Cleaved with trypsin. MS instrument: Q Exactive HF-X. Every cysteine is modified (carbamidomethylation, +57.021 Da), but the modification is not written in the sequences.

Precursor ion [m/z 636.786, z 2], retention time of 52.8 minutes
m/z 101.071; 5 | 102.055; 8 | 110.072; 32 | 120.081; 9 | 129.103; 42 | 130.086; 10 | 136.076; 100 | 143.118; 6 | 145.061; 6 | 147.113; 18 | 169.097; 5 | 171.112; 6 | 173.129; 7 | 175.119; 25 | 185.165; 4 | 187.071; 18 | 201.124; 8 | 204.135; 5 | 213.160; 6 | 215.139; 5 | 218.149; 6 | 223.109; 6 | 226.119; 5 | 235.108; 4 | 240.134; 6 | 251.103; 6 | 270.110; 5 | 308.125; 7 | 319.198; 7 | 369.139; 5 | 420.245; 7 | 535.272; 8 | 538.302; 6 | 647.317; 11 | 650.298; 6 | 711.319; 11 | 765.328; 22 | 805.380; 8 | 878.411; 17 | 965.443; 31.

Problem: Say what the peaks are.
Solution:
y1-18 129.103
y1-17 130.086
imm(Y) 136.076
b2 145.061
y1 147.113
y2-17 201.124
y2 218.149
YS-28 internal 223.109
YS internal 251.103
b3 308.125
y3 319.198
y4 420.245
y5 535.272
y6 650.298
y7 765.328
y8 878.411
y9 965.443

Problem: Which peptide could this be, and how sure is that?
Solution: SGYSLDDDTTAK
Assignment confidence: very strong

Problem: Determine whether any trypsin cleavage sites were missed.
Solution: No, none.

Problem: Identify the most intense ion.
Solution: The peak at m/z 136.076 is imm(Y): the immonium ion of tyrosine.

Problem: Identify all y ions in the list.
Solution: y1, y2, y3, y4, y5, y6, y7, y8 and y9.

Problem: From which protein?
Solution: Centrosomal protein of 135 kDa (DPMN_109726, A0A9D4QM92, Dreissena polymorpha), residues 1260 to 1271.